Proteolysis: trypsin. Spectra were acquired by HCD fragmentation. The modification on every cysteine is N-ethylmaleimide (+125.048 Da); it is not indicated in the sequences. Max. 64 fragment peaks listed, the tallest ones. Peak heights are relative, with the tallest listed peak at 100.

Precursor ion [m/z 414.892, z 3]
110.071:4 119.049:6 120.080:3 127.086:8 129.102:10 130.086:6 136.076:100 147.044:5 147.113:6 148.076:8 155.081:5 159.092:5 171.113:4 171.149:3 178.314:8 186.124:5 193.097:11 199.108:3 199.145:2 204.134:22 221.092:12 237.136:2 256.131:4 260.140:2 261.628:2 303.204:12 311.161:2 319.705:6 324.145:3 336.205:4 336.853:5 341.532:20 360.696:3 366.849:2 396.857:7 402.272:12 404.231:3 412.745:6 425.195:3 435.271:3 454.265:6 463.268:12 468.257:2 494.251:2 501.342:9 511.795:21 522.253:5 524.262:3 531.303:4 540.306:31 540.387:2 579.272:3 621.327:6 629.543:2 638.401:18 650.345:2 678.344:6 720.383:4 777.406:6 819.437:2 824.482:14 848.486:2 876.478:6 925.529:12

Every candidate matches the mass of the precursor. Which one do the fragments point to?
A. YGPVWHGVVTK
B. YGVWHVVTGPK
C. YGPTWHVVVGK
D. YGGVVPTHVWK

C = YGPTWHVVVGK. The b and y ions that match come to 6 for A, 4 for B, 14 for C and 4 for D.

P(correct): 0.99
Fragment assignments: 110.071 (imm. H), 127.086 (int(GP-CO)), 129.102 (y1-H2O), 130.086 (y1-NH3), 136.076 (imm. Y), 147.113 (y1), 155.081 (int(GP)), 159.092 (imm. W), 171.113 (int(PT-CO)), 171.149 (int(VV-CO)), 186.124 (y2-H2O), 193.097 (a2), 199.108 (int(PT)), 199.145 (int(VV)), 204.134 (y2), 221.092 (b2), 237.136 (int(HV)), 256.131 (int(GPT)), 303.204 (y3), 319.705 (y6^2), 324.145 (int(WH)), 336.205 (int(HVV)), 341.532 (y9^3), 402.272 (y4), 404.231 (y7-NH3^2), 412.745 (y7^2), 425.195 (int(TWH)), 435.271 (int(HVVV)), 454.265 (y8-H2O^2), 463.268 (y8^2), 501.342 (y5), 511.795 (y9^2), 524.262 (int(TWHV)), 531.303 (y10-H2O^2), 540.306 (y10^2), 638.401 (y6), 720.383 (int(PTWHVV)), 824.482 (y7), 925.529 (y8)